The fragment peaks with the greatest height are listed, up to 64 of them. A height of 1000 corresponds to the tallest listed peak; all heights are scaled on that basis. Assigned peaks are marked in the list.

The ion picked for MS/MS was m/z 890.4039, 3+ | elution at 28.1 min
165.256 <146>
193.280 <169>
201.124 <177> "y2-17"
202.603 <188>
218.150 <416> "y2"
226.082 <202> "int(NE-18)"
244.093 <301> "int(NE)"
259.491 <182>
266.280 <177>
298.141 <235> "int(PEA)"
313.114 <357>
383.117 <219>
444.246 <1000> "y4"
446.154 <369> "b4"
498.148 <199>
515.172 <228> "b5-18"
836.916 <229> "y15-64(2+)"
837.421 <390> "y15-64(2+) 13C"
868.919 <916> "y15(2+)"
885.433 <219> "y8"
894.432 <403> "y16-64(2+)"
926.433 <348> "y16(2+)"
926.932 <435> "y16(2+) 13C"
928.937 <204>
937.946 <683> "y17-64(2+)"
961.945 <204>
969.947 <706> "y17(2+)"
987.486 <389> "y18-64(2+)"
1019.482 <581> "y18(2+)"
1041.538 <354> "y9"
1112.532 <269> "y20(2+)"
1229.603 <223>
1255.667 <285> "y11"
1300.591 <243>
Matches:
1. SDNESVVSN(+0.98)GNM(+15.99)YTIRPNTEPEAK, probability 90%
Mods: deamidation on N9 and oxidation on M12; Theoretical neutral mass: 2668.1923 Da; Precursor error: -0.9 ppm; Matched intensity: 78%; Backbone bonds with an ion: 10 of 23; Observed mass: 2668.190 Da

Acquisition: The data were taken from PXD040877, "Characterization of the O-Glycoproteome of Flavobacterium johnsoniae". The material is from Flavobacterium johnsoniae UW101. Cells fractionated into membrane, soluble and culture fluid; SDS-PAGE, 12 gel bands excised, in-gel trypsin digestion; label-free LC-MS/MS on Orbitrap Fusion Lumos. Protein digestion was performed with trypsin. Which instrument? Orbitrap Fusion Lumos.